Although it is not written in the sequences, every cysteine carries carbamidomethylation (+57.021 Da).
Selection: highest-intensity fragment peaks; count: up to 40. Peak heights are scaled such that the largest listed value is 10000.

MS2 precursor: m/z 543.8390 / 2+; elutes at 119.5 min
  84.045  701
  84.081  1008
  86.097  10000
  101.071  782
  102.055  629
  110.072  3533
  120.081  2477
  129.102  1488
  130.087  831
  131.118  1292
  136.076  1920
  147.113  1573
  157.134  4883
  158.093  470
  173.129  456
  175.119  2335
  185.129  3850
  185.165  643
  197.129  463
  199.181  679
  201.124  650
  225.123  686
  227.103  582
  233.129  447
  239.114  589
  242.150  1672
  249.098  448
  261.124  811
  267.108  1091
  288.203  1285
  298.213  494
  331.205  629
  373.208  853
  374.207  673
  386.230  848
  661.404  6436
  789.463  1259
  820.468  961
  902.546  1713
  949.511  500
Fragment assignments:
175.119: y1
288.203: y2
661.404: y5
331.205: y5^2
789.463: y6
902.546: y7
185.129: b2
298.213: b3
158.093: y1-NH3
157.134: a2
233.129: int. PY-CO
242.150: int. LQ
261.124: int. PY
374.207: int. PYI
84.045: imm Q-NH3
86.097: imm L/I
101.071: imm Q
136.076: imm Y
Assignment: AILQPYILR (0.98)
PTMs: none
Formula: C52H87N13O12
Theoretical neutral mass: 1085.6597 Da
Precursor error: +3.4 ppm
Bonds covered: 5 of 8
Taxon: Caenorhabditis elegans
Measured neutral mass: 1085.663 Da

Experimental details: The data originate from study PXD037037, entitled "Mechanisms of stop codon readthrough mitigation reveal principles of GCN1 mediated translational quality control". Species listed for the study: Caenorhabditis elegans and Homo sapiens. The digestion used trypsin. Instrument and fragmentation method: Q Exactive HF, HCD.